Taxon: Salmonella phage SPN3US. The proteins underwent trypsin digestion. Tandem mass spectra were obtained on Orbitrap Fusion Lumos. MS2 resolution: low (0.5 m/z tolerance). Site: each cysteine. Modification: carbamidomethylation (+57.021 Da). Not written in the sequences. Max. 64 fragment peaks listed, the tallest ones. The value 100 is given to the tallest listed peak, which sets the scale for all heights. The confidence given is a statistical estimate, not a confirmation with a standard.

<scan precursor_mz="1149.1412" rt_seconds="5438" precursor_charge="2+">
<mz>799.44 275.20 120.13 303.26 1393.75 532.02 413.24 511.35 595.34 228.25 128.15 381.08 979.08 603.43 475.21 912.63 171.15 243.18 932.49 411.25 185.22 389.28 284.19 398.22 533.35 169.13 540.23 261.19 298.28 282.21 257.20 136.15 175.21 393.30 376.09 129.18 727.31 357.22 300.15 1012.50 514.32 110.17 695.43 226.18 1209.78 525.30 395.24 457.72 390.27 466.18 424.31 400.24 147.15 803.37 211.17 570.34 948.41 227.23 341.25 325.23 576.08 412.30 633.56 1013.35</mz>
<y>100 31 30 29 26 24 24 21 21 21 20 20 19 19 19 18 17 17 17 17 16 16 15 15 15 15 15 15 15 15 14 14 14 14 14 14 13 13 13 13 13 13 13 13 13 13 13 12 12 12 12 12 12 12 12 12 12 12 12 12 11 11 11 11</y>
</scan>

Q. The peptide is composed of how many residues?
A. Its length is 21 residues.

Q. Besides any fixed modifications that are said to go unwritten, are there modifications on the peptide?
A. No, there is none to report.

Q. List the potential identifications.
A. AVLNLEYTPSPSLLPVQSQLK (0.99)

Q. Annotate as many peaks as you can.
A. 799.44 (y7), 1393.75 (y13), 511.35 (b5), 603.43 (y5), 475.21 (y4), 912.63 (y8), 171.15 (b2), 243.18 (y2-17), 284.19 (b3), 398.22 (b4), 136.15 (Y immonium), 1209.78 (y11), 147.15 (y1), 803.37 (b7)